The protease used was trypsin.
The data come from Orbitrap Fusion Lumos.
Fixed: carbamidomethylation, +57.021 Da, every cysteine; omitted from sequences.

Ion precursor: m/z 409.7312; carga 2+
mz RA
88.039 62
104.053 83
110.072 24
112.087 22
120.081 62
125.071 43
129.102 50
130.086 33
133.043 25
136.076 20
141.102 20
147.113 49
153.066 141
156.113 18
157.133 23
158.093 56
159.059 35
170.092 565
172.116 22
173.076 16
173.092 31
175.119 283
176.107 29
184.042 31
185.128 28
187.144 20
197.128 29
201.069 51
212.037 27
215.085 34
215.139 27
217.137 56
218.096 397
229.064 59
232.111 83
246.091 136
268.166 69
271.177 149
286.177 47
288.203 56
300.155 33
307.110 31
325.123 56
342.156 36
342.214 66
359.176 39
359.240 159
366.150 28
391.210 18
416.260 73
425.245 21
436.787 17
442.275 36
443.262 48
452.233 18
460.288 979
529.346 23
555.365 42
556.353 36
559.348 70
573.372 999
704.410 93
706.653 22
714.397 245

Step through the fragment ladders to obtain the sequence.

Precursor m/z 409.7312, charge 2+, neutral mass 817.448 Da.

The y ladder begins at 19.018 (water plus a proton) and is read from the C-terminus:
y1 175.119: +156.101 = R
y2 288.203: +113.084 = L/I
y3 359.240: +71.037 = A
y4 460.288: +101.048 = T
y5 573.372: +113.084 = L/I
y6 704.410: +131.038 = M
Gap between the last y ion and the whole peptide (MH+): 114.05 = N

b series (read from the N-terminus; start 1.007, a proton):
b2 246.091: +245.084 = a gap that may be M + N (this step gives no order)
b3 359.176: +113.085 = L/I

Record: peptide NMITALR, matched; mass 817.448 Da, calculated. The ladders do not distinguish L from I.

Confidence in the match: 99%
Annotation: 104.053 [immonium M]; 112.087 [immonium R-NH3]; 157.133 [AL-CO internal]; 158.093 [y1-NH3]; 173.092 [TA internal]; 175.119 [y1]; 185.128 [AL internal]; 187.144 [IT-CO internal]; 197.128 [IT-H2O internal]; 215.139 [IT internal]; 218.096 [a2]; 229.064 [b2-NH3]; 246.091 [b2]; 268.166 [ITA-H2O internal]; 271.177 [y2-NH3]; 286.177 [ITA internal]; 288.203 [y2]; 342.214 [y3-NH3]; 359.176 [b3]; 359.240 [y3]; 442.275 [y4-H2O]; 443.262 [y4-NH3]; 460.288 [y4]; 555.365 [y5-H2O]; 573.372 [y5]; 704.410 [y6]